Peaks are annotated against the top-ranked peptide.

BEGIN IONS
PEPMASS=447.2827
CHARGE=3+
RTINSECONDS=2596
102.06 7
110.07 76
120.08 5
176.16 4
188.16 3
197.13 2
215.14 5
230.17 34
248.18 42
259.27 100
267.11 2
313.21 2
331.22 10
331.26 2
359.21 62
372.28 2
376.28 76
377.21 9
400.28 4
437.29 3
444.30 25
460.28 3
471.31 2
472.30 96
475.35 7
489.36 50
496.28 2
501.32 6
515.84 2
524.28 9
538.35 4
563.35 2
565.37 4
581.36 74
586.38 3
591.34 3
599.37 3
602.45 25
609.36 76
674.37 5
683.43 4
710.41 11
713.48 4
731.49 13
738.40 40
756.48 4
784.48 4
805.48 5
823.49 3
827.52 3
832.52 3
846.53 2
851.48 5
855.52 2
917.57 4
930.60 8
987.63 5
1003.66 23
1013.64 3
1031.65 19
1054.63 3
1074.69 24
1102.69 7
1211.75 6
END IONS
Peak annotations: [(376.28, "y1 +K[TMT6plex]"), (489.36, "y2 +I"), (602.45, "y3 +L"), (731.49, "y4 +E"), (359.21, "b1 +[TMT6plex]-E"), (472.30, "b2 +I"), (609.36, "b3 +H"), (738.40, "b4 +E"), (851.48, "b5 +L"), (713.48, "y4-H2O"), (331.22, "a1"), (444.30, "a2"), (581.36, "a3"), (710.41, "a4"), (823.49, "a5"), (267.11, "int(HE)"), (102.06, "imm(E)"), (110.07, "imm(H)"), (230.17, "intact tag")]
Rank 1: [TMT6plex]-EIHELIK[TMT6plex], high
PTMs: a TMT 6/10/11-plex tag on the N-terminus and a TMT 6/10/11-plex tag on K7; Calculated monoisotopic mass: 1338.8277 Da; Mass error: -1.1 ppm; Share of listed intensity explained: 65%; Bond coverage: 6 of 6; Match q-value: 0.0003; Observed mass: 1338.826 Da; Order not shown by the fragments: none

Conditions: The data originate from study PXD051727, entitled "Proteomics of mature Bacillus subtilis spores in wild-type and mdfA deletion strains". The sample was taken from Bacillus subtilis PY79. Protein cleavage by trypsin. The peptides were measured on Orbitrap Fusion.